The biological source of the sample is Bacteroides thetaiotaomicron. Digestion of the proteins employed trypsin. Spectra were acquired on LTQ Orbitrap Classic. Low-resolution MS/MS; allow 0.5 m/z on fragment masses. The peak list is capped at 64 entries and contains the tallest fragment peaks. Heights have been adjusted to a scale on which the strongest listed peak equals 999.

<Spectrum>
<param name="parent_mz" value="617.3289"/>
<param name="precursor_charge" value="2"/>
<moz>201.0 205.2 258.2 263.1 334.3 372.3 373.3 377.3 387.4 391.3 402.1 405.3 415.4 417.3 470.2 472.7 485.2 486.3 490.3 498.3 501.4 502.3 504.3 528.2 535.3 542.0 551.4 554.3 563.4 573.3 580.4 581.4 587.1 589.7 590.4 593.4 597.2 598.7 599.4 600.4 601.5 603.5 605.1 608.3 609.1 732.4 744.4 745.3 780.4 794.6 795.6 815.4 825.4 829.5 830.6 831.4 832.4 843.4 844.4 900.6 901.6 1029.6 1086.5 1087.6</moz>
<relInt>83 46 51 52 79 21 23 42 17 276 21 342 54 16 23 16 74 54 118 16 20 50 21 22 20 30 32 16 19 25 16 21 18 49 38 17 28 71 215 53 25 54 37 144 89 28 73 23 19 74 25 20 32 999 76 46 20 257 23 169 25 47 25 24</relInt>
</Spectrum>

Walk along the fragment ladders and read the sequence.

The precursor, m/z 617.3289 with charge state 2+, has neutral mass 1232.643 Da.

y ladder, read from the C-terminal end, beginning with water plus a proton (19.018):
y(n) 391.3: +372.3 = maybe W + W
y(n) 490.3: +99.0 = V
y(n) 732.4: +242.1 = a gap, perhaps E + L/I, or K/Q + N
y(n) 829.5: +97.1 = P
y(n) 900.6: +71.1 = A
y(n) 1029.6: +129.0 = E
y(n) 1086.5: +56.9 = G
Gap between the last y ion and the whole peptide (MH+): 147.2 = F

Series: b; read from: N-terminus; start: a proton (1.007):
b2 205.2: +204.2 = a gap, perhaps C + T, or F + G, or G + M(+15.99)
b3 334.3: +129.1 = E
b4 405.3: +71.0 = A
b5 502.3: +97.0 = P
b7 744.4: +242.1 = a gap, perhaps E + L/I, or K/Q + N
b8 843.4: +99.0 = V
b10 1087.6: +244.2 = a gap, perhaps D + E, or F + P, or L/I + M, or M(+15.99) + P
Whole peptide (MH+, less water) minus the last b ion: 128.0 = K/Q

Result: FGEAP[242.1]V[244.2](K/Q), incomplete where a mass is shown.

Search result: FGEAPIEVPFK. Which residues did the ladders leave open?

Gap 242.1 -> IE (242.127)
Gap 244.2 -> PF (244.121)
Its calculated mass is 1232.644 Da, and the precursor gives 1232.643.

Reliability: 0.99
Labelled peaks:
829.5 → y7
405.3 → b4
391.3 → y3
843.4 → b8
900.6 → y8
608.3 → parent-H2O++
490.3 → y4
334.3 → b3
830.6 → y7 M+1
744.4 → b7
415.4 → y7++
502.3 → b5
1029.6 → y9
205.2 → b2
377.3 → a4
825.4 → b8-H2O
732.4 → y6
901.6 → y8 M+1
1086.5 → y10
1087.6 → b10
373.3 → y3-H2O
844.4 → b8 M+1
745.3 → b7 M+1